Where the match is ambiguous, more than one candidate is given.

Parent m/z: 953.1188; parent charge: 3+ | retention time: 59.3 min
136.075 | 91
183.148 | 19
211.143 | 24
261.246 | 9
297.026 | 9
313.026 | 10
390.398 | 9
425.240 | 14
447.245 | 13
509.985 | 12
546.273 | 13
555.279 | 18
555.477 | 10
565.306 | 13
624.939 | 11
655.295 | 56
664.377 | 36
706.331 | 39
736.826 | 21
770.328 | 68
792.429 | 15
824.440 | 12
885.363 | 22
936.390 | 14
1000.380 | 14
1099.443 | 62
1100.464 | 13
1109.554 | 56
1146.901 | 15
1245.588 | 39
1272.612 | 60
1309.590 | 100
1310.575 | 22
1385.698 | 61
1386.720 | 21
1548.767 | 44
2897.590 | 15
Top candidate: HGGLSLVQTTDYIYPIVDDPYMM[+15.9949]GR
Confidence: 0.50
Next best: HGGLSLVQTTDYIYPIVDDPYM[+15.9949]MGR (prob. 0.50)
The peaks do not settle the modification site.
Species: Homo sapiens
Observed mass: 2856.335 Da
Ion assignments, assuming the first:
136.075 | 91 <Imm-Y>
183.148 | 19 <internal-PI-CO>
211.143 | 24 <internal-PI>
261.246 | 9 <n/a>
297.026 | 9 <n/a>
313.026 | 10 <n/a>
390.398 | 9 <n/a>
425.240 | 14 <internal-PIVD>
447.245 | 13 <b9 2+>
509.985 | 12 <n/a>
546.273 | 13 <b11-H2O 2+>
555.279 | 18 <b11 2+>
555.477 | 10 <n/a>
565.306 | 13 <b6>
624.939 | 11 <n/a>
655.295 | 56 <y11 2+>
664.377 | 36 <b7>
706.331 | 39 <y6-CH4SO>
736.826 | 21 <y12 2+>
770.328 | 68 <y6>
792.429 | 15 <b8>
824.440 | 12 <n/a>
885.363 | 22 <y7>
936.390 | 14 <n/a>
1000.380 | 14 <y8>
1099.443 | 62 <y9>
1100.464 | 13 <n/a>
1109.554 | 56 <b11>
1146.901 | 15 <n/a>
1245.588 | 39 <y11-CH4SO>
1272.612 | 60 <b12>
1309.590 | 100 <y11>
1310.575 | 22 <n/a>
1385.698 | 61 <b13>
1386.720 | 21 <n/a>
1548.767 | 44 <b14>
2897.590 | 15 <n/a>

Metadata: Sample origin: Homo sapiens. Enzymatic digestion was performed using trypsin. The fragmentation method was HCD.